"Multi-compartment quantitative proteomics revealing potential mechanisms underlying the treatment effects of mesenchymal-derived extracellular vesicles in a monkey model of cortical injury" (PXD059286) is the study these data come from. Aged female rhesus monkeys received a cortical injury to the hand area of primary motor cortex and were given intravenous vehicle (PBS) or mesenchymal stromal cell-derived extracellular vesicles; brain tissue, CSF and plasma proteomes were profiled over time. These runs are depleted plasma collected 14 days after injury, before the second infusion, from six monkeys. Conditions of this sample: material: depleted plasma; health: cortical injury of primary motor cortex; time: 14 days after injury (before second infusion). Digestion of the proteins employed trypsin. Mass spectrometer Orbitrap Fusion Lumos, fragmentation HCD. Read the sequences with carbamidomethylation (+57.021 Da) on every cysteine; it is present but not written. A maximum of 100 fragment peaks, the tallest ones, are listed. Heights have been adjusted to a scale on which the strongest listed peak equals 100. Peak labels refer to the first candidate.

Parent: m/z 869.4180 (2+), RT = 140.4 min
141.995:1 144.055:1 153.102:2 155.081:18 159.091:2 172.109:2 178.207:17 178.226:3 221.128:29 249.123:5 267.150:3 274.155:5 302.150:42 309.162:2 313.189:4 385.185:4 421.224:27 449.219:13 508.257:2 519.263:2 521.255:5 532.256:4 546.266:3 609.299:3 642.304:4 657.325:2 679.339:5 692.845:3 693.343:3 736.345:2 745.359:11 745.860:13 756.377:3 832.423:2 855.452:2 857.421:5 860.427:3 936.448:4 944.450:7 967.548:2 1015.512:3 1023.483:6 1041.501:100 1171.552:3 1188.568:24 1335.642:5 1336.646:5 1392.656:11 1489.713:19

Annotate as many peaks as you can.
1041.501: y9
302.150: internal FPG
221.128: a2
1188.568: y10
1489.713: y13
155.081: internal PG
745.860: y13++ iso1
449.219: internal FPGF
745.359: y13++
1392.656: y12
944.450: y8
1023.483: y9-H2O
249.123: b2
1336.646: y11 iso1
521.255: y9++
1335.642: y11
857.421: y7
385.185: b4-H2O
532.256: b5-H2O
1171.552: y10-NH3
756.377: y6
609.299: y5
736.345: y13-H2O++

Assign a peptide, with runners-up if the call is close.
TFPGFFPSTFREFAS (99%)

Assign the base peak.
At m/z 1041.501 the ion is y9, which denotes the last 9 residues (PSTFREFAS), charge 1+.

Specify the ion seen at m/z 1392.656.
The peak at m/z 1392.656 comes from y12, that is, the last 12 residues (GFFPSTFREFAS), charge 1+.

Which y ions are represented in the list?
y5, y6, y7, y8, y9, y10, y11, y12 and y13.

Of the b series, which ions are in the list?
b2.